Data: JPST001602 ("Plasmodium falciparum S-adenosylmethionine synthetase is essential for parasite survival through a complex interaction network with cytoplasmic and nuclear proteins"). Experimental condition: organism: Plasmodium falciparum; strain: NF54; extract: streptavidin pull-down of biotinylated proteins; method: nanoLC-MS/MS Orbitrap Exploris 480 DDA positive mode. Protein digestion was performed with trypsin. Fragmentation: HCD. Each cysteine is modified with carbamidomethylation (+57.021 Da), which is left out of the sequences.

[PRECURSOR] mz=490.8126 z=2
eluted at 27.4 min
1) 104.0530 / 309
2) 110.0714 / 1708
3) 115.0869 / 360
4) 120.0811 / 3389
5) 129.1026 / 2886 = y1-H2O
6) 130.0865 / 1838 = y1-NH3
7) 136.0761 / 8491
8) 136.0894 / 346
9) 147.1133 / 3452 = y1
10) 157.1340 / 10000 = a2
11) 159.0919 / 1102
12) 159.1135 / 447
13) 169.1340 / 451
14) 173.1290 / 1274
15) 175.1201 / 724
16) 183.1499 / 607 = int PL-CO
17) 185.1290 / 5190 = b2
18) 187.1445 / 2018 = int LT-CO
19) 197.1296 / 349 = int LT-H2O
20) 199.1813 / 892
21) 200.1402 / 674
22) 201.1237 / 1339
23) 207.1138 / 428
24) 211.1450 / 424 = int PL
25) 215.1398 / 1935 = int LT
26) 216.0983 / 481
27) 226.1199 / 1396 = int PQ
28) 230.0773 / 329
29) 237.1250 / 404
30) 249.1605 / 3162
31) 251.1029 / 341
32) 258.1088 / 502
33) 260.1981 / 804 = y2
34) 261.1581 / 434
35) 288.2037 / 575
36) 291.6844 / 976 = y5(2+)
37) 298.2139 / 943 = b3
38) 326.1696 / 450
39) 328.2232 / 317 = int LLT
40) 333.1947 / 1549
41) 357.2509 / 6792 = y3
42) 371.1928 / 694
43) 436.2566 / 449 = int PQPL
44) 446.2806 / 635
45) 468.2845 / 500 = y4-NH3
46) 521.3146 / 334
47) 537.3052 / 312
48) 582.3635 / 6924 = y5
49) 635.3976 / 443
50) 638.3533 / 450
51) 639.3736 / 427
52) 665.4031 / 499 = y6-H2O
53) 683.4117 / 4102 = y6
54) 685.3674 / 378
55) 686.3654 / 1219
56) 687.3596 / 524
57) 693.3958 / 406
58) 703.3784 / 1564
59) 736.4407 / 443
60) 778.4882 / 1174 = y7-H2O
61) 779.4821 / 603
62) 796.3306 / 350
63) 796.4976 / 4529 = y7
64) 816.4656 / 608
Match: ALLTPQPLK
ID confidence: almost certain
PTMs: none; Monoisotopic mass: 979.6066 Da; Intensity explained: 59%; Bond coverage: 6 of 8; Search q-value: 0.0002; Measured neutral mass: 979.611 Da; Residues the ladder does not order: A1-L2, P5-Q6